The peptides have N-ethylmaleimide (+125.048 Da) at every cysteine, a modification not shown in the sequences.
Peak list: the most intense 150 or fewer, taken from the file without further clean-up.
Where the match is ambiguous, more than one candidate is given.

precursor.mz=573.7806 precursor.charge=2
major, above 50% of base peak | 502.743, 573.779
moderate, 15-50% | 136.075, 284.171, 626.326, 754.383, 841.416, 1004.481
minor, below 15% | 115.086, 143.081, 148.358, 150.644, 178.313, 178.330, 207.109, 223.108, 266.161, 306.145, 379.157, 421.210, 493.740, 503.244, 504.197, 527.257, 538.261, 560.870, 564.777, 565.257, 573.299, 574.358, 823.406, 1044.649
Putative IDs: {"AAYSQVQDHK": 0.99}
Theoretical neutral mass: 1145.5465 Da
Precursor mass error: +0.1 ppm
Backbone bonds with an ion: 7 of 9
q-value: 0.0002
Peak assignments:
284.17 → y2
527.26 → y4
626.33 → y5
754.38 → y6
841.42 → y7
421.21 → y7++
1004.48 → y8
502.74 → y8++
538.26 → y9++
143.08 → b2
306.15 → b3
266.16 → y2-H2O
823.41 → y7-H2O
493.74 → y8-H2O++
115.09 → a2
564.78 → precursor-H2O++
573.78 → precursor++
136.08 → Y immonium
503.24 → y8++ iso1

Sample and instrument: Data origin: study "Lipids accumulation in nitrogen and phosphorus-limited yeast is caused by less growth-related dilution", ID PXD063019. Species in the dataset: Yarrowia lipolytica and Rhodotorula toruloides. Experimental condition: strain: IFO0880; material: cells; method: label-free data-dependent acquisition, Orbitrap Fusion Lumos. Protease for the digest: trypsin. Fragmented by HCD.